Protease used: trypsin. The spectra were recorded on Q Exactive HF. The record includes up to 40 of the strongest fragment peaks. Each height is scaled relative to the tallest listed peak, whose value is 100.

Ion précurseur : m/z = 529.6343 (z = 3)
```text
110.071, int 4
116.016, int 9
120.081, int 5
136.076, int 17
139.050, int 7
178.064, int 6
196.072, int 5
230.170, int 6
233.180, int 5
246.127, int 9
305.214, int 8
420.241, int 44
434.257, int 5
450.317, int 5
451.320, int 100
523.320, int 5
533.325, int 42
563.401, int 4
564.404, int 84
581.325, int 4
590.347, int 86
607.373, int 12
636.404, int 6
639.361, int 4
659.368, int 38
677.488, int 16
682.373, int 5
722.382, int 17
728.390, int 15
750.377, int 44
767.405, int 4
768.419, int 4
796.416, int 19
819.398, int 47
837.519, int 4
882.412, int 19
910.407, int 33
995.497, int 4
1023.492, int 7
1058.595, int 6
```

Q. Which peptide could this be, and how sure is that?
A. (tmtpro)-DLGC(cam)C(cam)LLK(tmtpro) (near certain, 99%)

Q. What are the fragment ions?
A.
| m/z | ion |
|---|---|
| 305.214 | cleaved tag |
| 420.241 | b1 |
| 451.320 | y1 |
| 533.325 | b2 |
| 564.404 | y2 |
| 590.347 | b3 |
| 677.488 | y3 |
| 722.382 | a4 |
| 750.377 | b4 |
| 837.519 | y4 |
| 882.412 | a5 |
| 910.407 | b5 |
| 995.497 | a6 |
| 1023.492 | b6 |

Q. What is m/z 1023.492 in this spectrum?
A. For m/z 1023.492, the assignment is b6: the first 6 residues (DLGCCL), charge 1+.

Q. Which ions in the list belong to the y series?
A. y1, y2, y3 and y4.

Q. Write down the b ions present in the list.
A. b1, b2, b3, b4, b5 and b6.

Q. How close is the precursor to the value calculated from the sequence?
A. Error -0.4 ppm vs. calculated m/z 529.6345.